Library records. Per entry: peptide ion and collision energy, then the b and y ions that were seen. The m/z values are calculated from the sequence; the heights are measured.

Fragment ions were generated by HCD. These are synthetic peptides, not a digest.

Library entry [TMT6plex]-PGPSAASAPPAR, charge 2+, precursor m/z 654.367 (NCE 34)
175.119:85 <y1>
246.156:3 <y2>
327.223:2 <b1>
343.209:9 <y3>
384.244:43 <b2>
440.262:75 <y4>
511.299:16 <y5>
568.329:16 <b4>
598.331:13 <y6>
639.366:37 <b5>
669.368:18 <y7>
710.403:31 <b6>
740.405:15 <y8>
797.435:70 <b7>
827.437:8 <y9>
868.473:100 <b8>
924.490:48 <y10>
965.525:6 <b9>
981.511:49 <y11>
1062.578:3 <b10>

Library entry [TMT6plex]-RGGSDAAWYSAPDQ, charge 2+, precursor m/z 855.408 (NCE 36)
147.076:30 <y1>
262.103:44 <y2>
359.156:100 <y3>
386.271:7 <b1>
422.727:18 <b7++>
430.193:17 <y4>
515.767:38 <b8++>
517.225:1 <y5>
587.346:2 <b4>
597.299:25 <b9++>
640.815:34 <b10++>
676.333:10 <b11++>
702.373:44 <b5>
773.410:7 <b6>
782.373:9 <b13++>
844.447:30 <b7>
1030.527:20 <b8>
1193.590:7 <b9>
1280.622:12 <b10>
1351.659:13 <b11>

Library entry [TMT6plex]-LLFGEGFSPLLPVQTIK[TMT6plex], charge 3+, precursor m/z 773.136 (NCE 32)
343.254:5 <b1>
359.737:3 <y4++>
376.276:33 <y1>
456.338:7 <b2>
457.797:29 <y6++>
489.360:18 <y2>
514.339:8 <y7++>
590.407:24 <y3>
603.407:7 <b3>
619.408:3 <y9++>
660.428:4 <b4>
718.466:23 <y4>
789.471:14 <b5>
817.534:10 <y5>
846.492:16 <b6>
914.587:100 <y6>
993.561:21 <b7>
1027.671:6 <y7>
1080.593:44 <b8>
1237.808:3 <y9>
1290.729:26 <b10>
1403.814:25 <b11>

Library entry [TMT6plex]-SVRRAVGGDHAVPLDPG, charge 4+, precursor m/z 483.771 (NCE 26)
173.092:72 <y2>
288.119:7 <y3>
376.554:2 <b9+++>
422.241:7 <b10+++>
445.920:25 <b11+++>
478.942:40 <b12+++>
498.256:2 <y5>
511.293:6 <b13+++>
548.988:6 <b14+++>
564.328:15 <b9++>
587.330:100 <b15+++>
632.857:2 <b10++>
668.376:7 <b11++>
717.910:31 <b12++>

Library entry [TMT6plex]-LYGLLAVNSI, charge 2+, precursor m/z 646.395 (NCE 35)
132.102:5 <y1>
219.134:22 <y2>
333.177:5 <y3>
343.254:11 <b1>
506.318:8 <b2>
563.339:19 <b3>
676.423:76 <b4>
789.507:75 <b5>
860.544:100 <b6>
959.613:17 <b7>
1073.656:5 <b8>

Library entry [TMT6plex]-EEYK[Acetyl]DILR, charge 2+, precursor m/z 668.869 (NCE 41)
175.119:100 <y1>
288.203:10 <y2>
359.213:24 <b1>
401.287:58 <y3>
488.255:29 <b2>
516.314:6 <y4>
651.319:14 <b3>
686.420:4 <y5>
821.424:5 <b4>
849.483:4 <y6>
936.451:33 <b5>
978.525:4 <y7>
1049.535:3 <b6>

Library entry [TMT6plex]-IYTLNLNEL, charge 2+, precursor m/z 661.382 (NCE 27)
132.102:3 <y1>
261.145:8 <y2>
343.254:6 <b1>
375.187:12 <y3>
488.271:3 <y4>
506.318:13 <b2>
607.365:30 <b3>
720.449:43 <b4>
834.492:100 <b5>
947.576:53 <b6>
1061.619:25 <b7>
1190.662:4 <b8>

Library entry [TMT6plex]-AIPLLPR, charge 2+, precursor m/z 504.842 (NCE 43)
175.119:22 <y1>
272.172:30 <y2>
301.207:66 <b1>
385.256:5 <y3>
414.291:100 <b2>
498.340:3 <y4>
511.344:13 <b3>
595.393:36 <y5>
624.428:52 <b4>
708.477:9 <y6>
737.512:10 <b5>